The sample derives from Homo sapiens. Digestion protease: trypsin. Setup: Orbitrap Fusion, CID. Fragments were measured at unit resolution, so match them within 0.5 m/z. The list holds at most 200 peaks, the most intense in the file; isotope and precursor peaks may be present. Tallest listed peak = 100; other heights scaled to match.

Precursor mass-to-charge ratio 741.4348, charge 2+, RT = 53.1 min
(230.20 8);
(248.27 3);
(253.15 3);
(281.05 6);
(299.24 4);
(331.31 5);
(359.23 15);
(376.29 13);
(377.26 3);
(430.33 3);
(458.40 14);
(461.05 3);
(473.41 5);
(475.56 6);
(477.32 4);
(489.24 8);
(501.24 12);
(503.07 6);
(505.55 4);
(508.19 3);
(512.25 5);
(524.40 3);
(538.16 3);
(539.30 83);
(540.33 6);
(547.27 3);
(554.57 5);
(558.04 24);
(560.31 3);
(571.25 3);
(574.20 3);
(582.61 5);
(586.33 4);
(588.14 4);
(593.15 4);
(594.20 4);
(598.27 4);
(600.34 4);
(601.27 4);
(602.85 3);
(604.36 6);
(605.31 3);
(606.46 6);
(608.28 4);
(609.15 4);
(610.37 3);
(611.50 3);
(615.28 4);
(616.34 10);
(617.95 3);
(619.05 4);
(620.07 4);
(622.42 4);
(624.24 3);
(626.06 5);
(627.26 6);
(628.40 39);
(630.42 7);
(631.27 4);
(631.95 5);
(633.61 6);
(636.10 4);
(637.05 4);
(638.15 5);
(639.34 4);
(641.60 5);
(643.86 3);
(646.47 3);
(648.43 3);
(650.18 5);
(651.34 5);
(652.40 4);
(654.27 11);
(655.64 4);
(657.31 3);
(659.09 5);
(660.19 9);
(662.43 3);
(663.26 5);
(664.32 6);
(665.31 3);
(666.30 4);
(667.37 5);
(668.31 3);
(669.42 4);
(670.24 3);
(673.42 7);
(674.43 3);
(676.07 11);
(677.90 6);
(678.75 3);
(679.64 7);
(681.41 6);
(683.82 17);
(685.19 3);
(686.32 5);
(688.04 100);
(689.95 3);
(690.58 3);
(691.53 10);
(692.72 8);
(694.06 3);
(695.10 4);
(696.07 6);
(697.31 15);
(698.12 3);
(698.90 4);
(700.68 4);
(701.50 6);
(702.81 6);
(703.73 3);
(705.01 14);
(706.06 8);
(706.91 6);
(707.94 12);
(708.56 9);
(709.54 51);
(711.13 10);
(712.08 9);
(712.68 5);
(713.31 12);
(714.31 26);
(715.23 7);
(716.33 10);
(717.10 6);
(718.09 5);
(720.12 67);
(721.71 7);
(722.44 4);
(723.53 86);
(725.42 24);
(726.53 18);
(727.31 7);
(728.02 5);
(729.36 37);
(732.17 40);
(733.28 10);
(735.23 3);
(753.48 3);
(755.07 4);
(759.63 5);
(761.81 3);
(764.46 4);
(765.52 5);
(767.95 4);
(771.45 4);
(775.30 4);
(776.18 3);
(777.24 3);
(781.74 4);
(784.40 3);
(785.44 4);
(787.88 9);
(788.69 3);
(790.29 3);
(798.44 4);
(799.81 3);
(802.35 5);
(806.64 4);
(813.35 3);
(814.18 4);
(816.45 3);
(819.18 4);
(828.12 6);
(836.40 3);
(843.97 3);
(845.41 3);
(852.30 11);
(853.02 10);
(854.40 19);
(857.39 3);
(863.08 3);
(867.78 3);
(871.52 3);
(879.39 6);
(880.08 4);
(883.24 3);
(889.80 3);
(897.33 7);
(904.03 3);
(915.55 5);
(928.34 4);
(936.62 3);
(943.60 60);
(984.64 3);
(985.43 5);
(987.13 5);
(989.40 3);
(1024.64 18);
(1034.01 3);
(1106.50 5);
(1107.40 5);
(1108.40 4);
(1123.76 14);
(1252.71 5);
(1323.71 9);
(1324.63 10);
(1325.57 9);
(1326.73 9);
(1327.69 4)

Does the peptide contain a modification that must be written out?
Yes, this peptide carries a TMT 6/10/11-plex tag on the N-terminus, acetylation on K3 and a TMT 6/10/11-plex tag on K8.

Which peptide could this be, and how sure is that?
[TMT6plex]-EVK[Acetyl]LSDYK[TMT6plex], 98%

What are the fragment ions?
b1: 359.23
y1: 376.29
y1 13C: 377.26
a2: 430.33
b2: 458.40
y2: 539.30
y2 13C: 540.33
b3: 628.40
y3: 654.27
b4-H2O: 723.53
p-H2O^2: 732.17
y5: 854.40
b6: 943.60
y6: 1024.64
y7: 1123.76

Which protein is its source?
Peroxiredoxin-2 (PRDX2, P32119), residues 27 to 34.

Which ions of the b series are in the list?
b1, b2, b3 and b6.